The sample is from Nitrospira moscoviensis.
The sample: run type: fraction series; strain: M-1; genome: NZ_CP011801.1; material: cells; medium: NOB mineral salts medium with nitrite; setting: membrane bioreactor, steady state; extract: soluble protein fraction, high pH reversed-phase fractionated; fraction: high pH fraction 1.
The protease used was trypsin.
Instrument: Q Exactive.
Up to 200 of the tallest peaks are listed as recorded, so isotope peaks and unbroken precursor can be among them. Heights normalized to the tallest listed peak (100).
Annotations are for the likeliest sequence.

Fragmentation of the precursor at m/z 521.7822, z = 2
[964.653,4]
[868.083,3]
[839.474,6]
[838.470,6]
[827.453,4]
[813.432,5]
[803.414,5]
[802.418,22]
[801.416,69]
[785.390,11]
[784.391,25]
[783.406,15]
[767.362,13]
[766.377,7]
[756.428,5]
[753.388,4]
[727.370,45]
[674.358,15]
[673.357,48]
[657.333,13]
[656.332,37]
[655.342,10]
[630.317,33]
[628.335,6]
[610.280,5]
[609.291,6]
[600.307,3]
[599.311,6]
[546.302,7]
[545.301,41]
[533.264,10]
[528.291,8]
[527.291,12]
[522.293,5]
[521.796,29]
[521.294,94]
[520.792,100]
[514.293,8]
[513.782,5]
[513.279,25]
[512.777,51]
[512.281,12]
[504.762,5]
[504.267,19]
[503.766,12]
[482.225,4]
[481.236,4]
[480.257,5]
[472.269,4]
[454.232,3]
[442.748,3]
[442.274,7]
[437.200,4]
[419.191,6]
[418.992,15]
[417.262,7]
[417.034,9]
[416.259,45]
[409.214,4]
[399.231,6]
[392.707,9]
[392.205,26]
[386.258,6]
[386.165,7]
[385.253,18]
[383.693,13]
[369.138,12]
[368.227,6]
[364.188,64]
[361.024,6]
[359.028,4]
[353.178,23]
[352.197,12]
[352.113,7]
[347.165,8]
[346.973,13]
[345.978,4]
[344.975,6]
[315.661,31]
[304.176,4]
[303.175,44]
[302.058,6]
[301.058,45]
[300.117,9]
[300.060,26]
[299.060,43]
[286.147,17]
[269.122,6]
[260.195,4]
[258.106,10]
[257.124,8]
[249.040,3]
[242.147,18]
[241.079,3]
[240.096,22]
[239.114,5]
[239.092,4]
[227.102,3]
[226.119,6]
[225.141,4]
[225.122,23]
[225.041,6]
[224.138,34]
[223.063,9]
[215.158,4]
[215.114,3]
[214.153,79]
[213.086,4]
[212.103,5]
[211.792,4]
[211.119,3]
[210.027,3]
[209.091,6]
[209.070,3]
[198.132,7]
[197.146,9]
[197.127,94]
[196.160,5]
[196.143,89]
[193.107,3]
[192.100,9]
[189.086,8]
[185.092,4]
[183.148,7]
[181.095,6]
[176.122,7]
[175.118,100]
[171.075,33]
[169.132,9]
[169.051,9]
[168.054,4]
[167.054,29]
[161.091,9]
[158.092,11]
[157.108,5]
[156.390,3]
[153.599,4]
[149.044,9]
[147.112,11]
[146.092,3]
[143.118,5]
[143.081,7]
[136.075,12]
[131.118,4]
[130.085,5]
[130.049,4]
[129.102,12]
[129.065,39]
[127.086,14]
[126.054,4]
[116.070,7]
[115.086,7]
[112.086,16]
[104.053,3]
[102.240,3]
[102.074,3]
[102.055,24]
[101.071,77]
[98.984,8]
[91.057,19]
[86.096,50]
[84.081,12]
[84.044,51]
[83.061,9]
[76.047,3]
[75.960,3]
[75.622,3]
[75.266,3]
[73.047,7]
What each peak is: [(84.044, "E-H2O immonium"), (86.096, "L/I immonium"), (101.071, "a1+"), (102.055, "E immonium"), (102.074, "a1+ isotope"), (112.086, "R-NH3 immonium"), (157.108, "y1-H2O+"), (158.092, "y1-NH3+"), (175.118, "y1+"), (176.122, "y1+ isotope"), (214.153, "a2+"), (215.158, "a2+ isotope"), (224.138, "b2-H2O+"), (225.122, "b2-NH3+"), (225.141, "b2-H2O+ isotope"), (240.096, "int. QE-H2O"), (242.147, "b2+"), (257.124, "int. QQ"), (258.106, "int. QE"), (286.147, "y2-NH3+"), (303.175, "y2+"), (304.176, "y2+ isotope"), (352.197, "b3-H2O+"), (353.178, "b3-NH3+"), (386.165, "int. QQE"), (392.205, "y6-H2O++"), (392.707, "y6-H2O++ isotope"), (399.231, "y3-NH3+"), (416.259, "y3+"), (417.262, "y3+ isotope"), (480.257, "b4-H2O+"), (481.236, "b4-NH3+"), (512.777, "prec-H2O++"), (513.279, "prec-H2O++ isotope"), (513.782, "prec-H2O++ 2nd isotope"), (527.291, "y4-H2O+"), (528.291, "y4-H2O+ isotope"), (545.301, "y4+"), (546.302, "y4+ isotope"), (609.291, "b5-H2O+"), (610.280, "b5-NH3+"), (655.342, "y5-H2O+"), (656.332, "y5-NH3+"), (657.333, "y5-NH3+ isotope"), (673.357, "y5+"), (674.358, "y5+ isotope"), (783.406, "y6-H2O+"), (784.391, "y6-NH3+"), (785.390, "y6-NH3+ isotope"), (801.416, "y6+"), (802.418, "y6+ isotope"), (803.414, "y6+ 2nd isotope")]
Best hit: QIQQEIQR, 99%
Theoretical neutral mass: 1041.5567 Da
Error: -6.6 ppm
Backbone bonds with an ion: 6 of 7
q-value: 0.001
Protein: Uncharacterized protein (NITMOv2_1981, A0A0K2GBS0)
Taxon: Nitrospira moscoviensis
Measured neutral mass: 1041.550 Da
Residues whose order the peaks leave open: Q1-I2
Likely co-fragmented peptide: STEPPSVGDR/2 at m/z 522.75, with b2+ 189.086, y3+ 347.165, y5+ 533.264, y6+ 630.317, y7+ 727.370